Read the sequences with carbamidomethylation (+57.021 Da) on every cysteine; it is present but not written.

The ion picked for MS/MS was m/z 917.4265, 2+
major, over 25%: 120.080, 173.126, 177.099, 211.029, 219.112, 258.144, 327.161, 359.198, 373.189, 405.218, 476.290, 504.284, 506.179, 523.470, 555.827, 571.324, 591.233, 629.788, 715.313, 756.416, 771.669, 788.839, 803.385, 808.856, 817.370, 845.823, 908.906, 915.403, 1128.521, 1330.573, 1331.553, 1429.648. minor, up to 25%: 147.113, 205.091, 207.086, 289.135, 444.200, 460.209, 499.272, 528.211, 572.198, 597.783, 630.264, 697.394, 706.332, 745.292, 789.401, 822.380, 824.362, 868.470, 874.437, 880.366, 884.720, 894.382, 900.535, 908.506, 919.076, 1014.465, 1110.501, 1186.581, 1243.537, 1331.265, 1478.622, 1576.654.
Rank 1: SIGFVSDNVGLDADHCK
Certainty: secure, 99%
Other contenders: nothing close
PTMs: only the fixed ones
Molecular formula: C77H120N22O28S
Share of listed intensity explained: 49%
Precursor neutral mass: 1832.838 Da
Peak identities:
a2	173.126
b5	504.284
y8	915.403
y13++	715.313
immonium F	120.080
y15++	817.370
y12	1330.573
b3	258.144
b4	405.218
prec-NH3++	908.906
y10	1128.521
y13	1429.648
a5	476.290
y15-NH3++	808.856
y5	630.264
y10-H2O	1110.501
y2-H2O	289.135
b12-H2O	1186.581
b7	706.332
y1	147.113
y11	1243.537
y3	444.200
y6	745.292
y9	1014.465

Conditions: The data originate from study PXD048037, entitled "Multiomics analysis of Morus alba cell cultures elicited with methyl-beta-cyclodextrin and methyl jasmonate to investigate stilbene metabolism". Species: Morus alba. Conditions of this sample: material: suspension culture cells; extract: total protein, phenol extraction, tryptic digest. The digestion used trypsin. Note that the data were acquired on 6550 iFunnel Q-TOF LC/MS with CID fragmentation.